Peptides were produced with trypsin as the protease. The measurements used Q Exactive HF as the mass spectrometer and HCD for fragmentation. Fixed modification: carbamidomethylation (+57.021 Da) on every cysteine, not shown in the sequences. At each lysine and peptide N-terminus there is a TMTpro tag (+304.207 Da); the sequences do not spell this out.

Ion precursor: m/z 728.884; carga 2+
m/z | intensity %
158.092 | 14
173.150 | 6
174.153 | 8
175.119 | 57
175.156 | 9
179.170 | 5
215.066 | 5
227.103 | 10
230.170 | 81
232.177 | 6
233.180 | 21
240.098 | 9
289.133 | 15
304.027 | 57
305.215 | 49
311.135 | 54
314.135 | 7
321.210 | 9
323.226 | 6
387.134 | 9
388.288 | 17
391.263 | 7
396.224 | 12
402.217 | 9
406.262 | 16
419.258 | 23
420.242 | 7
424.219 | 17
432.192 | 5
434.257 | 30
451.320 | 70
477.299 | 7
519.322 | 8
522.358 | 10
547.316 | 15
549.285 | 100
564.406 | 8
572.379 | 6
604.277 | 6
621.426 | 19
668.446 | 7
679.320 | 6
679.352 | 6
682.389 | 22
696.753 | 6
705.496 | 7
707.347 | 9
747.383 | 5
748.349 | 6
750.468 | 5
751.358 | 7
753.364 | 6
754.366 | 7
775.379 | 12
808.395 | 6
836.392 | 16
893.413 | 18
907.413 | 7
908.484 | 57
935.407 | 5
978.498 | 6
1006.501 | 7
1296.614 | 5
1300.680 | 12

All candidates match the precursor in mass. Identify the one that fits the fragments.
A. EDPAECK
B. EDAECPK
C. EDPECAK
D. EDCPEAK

C: EDPECAK.

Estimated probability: 0.95
Fragment annotation: 549.285 is b2, 451.320 is y1, 908.484 is y5, 305.215 is intact tag, 434.257 is b1, 682.389 is y3, 406.262 is a1, 775.379 is b4, 522.358 is y2, 387.134 is internal PEC, 907.413 is a5, 747.383 is a4, 935.407 is b5